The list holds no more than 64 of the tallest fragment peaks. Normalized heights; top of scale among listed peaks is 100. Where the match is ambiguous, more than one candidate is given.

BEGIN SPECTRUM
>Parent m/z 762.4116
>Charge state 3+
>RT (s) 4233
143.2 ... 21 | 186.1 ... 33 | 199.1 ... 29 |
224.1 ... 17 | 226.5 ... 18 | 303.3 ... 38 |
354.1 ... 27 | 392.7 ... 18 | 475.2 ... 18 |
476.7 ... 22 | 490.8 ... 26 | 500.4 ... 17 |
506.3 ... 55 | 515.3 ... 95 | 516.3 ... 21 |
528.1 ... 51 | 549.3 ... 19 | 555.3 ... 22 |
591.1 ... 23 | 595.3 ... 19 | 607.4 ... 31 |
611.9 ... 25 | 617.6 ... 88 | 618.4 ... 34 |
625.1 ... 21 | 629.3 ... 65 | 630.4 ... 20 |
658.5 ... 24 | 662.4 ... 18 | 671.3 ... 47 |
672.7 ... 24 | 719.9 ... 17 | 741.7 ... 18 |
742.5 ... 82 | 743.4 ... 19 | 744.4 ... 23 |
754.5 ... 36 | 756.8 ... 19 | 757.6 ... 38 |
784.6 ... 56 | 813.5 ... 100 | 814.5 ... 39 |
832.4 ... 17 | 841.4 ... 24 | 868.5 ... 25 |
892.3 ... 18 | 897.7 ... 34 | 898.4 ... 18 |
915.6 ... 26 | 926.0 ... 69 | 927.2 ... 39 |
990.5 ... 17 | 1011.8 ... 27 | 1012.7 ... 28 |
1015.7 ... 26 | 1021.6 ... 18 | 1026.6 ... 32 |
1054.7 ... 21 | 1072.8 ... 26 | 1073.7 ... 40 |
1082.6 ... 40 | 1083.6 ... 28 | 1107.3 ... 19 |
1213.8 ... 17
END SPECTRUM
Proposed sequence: TNDKLVILGGAMGTTALNPDGVK
P(correct): 99%
Modifications: none
Calculated monoisotopic mass: 2284.2097 Da
Mass error: +1.4 ppm
Matched intensity: 47%
Bonds covered: 12 of 22
Protein: Large ribosomal subunit protein uL10 (rplJ, A9W8N6)
Protein positions: 99-121
Species: Methylorubrum extorquens
Measured neutral mass: 2284.213 Da
Order taken from the database: T1-V6, P19-D20, G21-K23
Ion assignments:
199.1,b2-NH3
303.3,y3
392.7,b7 2+
506.3,b10 2+
515.3,y5
516.3,y5 iso1
555.3,b5-NH3
607.4,b12 2+
629.3,y6
630.4,y6 iso1
671.3,b6
742.5,y7
743.4,y7 iso1
756.8,precursor-H2O 3+
784.6,b7
813.5,y8
814.5,y8 iso1
897.7,b8
1011.8,b10 or b21-H2O 2+
1015.7,y10
1072.8,y11
1082.6,b11
1083.6,b11 iso1
1213.8,b12

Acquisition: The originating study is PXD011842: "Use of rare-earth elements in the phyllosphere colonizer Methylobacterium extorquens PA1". Source species: Methylorubrum extorquens PA1. Conditions of this sample: strain: PA1; material: bacterial cells; setting: in planta (Arabidopsis thaliana phyllosphere). Digestion protease: trypsin. The peptide ions were fragmented by HCD; the mass spectrometer was Orbitrap Fusion. Low-resolution MS/MS; allow 0.5 m/z on fragment masses.